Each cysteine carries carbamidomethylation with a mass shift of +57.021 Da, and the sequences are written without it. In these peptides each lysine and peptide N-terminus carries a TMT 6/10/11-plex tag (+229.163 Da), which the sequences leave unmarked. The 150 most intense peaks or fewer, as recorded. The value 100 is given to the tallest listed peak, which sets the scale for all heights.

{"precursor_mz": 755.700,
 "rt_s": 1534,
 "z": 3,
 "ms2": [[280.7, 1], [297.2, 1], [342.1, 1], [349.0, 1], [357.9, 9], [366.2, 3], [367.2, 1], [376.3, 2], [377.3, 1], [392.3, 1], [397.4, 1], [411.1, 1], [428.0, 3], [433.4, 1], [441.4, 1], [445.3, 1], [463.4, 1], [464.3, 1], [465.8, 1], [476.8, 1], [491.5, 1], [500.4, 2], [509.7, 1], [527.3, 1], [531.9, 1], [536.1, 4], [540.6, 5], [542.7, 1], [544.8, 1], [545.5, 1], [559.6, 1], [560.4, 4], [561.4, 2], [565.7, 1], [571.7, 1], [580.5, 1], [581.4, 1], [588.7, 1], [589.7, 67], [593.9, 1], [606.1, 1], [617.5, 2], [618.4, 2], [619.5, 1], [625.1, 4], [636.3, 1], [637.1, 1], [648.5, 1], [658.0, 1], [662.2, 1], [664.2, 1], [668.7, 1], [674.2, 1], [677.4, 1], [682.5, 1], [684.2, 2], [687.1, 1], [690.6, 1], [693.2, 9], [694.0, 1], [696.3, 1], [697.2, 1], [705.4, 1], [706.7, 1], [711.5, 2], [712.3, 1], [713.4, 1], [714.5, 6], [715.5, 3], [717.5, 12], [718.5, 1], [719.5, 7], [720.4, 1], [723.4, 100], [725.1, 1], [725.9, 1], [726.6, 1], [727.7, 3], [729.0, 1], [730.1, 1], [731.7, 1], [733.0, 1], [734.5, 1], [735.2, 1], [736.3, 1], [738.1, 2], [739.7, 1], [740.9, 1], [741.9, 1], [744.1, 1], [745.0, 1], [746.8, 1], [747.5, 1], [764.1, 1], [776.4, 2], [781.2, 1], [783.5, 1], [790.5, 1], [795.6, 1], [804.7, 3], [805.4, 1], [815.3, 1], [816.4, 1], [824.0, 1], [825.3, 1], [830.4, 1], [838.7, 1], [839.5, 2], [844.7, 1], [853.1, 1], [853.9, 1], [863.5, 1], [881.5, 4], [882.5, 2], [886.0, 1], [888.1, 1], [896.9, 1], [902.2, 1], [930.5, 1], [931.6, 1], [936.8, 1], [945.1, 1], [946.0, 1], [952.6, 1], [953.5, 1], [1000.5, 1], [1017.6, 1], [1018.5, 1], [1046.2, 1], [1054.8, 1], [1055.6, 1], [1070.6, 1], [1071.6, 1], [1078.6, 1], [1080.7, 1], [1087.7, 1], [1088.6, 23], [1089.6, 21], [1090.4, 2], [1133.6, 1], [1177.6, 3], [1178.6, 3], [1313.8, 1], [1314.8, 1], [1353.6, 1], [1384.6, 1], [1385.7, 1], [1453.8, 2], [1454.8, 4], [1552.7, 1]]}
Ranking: {"SQGSPEDSAPQAS(+79.97)PGPSK": "almost certain, 99%"}
PTMs: phosphorylation on S13
Calculated mass: 2264.0728 Da
Intensity explained: 63%
Cleavages seen: 5 of 17
Protein match: GEM-interacting protein (GMIP, Q9P107)
Location: 231-248
Organism: Homo sapiens
Precursor neutral mass: 2264.078 Da
Peaks accounted for: 357.9 [y5++] | 428.0 [y7-H3PO4++] | 536.1 [b9-H2O++] | 540.6 [y9-H3PO4++] | 560.4 [y3] | 589.7 [y9++] | 625.1 [y10++] | 693.2 [b12++] | 714.5 [y5] | 723.4 [parent-H3PO4+++] | 727.7 [b13-H3PO4++] | 804.7 [b15-H3PO4++] | 881.5 [y6] | 1088.6 [b9] | 1177.6 [y9] | 1178.6 [y9 M+1] | 1453.8 [b13-H3PO4]

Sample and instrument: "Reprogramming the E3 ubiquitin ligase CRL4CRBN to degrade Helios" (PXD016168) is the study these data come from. The sample comes from Homo sapiens. Sample details: run type: fraction series; strain: Jurkat; material: cells; health: T-cell acute lymphoblastic leukemia cell line; time: 4 hours; tmt channels: vehicle (DMSO) x3, ALV1 1 µM, ALV2 1 µM; fraction: 11. Proteins were cut into peptides with trypsin. The mass spectrometer used was Orbitrap Fusion Lumos, with CID as the fragmentation method. Fragments were measured at unit resolution, so match them within 0.5 m/z.